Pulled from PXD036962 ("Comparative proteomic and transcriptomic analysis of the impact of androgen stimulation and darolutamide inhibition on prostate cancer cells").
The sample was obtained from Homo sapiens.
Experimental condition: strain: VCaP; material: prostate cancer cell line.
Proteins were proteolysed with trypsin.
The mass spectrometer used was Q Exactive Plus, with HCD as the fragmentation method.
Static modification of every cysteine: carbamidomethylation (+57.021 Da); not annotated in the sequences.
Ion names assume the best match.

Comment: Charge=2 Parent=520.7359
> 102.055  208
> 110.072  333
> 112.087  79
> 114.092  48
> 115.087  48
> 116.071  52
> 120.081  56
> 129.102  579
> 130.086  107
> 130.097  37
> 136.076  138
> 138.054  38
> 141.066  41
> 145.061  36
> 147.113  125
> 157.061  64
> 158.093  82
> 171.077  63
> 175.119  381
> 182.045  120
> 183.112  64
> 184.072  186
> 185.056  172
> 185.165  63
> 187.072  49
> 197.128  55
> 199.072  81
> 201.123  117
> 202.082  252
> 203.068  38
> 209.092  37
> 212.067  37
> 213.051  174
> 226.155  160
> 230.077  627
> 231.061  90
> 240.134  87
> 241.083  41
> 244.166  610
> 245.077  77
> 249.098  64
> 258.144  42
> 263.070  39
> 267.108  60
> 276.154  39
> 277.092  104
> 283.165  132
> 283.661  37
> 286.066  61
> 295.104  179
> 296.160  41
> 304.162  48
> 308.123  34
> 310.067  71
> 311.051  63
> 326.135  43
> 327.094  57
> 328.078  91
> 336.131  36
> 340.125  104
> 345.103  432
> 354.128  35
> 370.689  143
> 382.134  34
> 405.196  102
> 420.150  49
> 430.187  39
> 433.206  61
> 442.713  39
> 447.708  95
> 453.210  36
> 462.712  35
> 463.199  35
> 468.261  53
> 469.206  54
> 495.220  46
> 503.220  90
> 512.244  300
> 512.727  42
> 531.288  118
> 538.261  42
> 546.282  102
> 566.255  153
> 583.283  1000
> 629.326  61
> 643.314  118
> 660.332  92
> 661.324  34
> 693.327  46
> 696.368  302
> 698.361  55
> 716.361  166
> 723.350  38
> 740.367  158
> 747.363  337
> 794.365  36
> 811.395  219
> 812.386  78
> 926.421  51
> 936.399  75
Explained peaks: 129.10 (y1-18); 130.09 (y1-17); 147.11 (y1); 202.08 (a2); 212.07 (b2-18); 213.05 (b2-17); 226.16 (y2-18); 230.08 (b2); 244.17 (y2); 327.09 (b3-18); 328.08 (b3-17); 340.13 (int AD(-18.01)GN); 345.10 (b3); 495.22 (y5-17); 512.24 (y5); 566.26 (y6-17); 583.28 (y6); 696.37 (y7); 794.37 (y8-17); 811.40 (y8); 926.42 (y9)
Putative IDs:
1. NDDIAD(-18.01)GNPK: 0.85
PTMs: dehydration on D6 | Calculated monoisotopic mass: 1039.4571 Da | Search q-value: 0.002 | From protein: Plectin (PLEC, Q15149) | Protein's organism: Homo sapiens | Observed mass: 1039.457 Da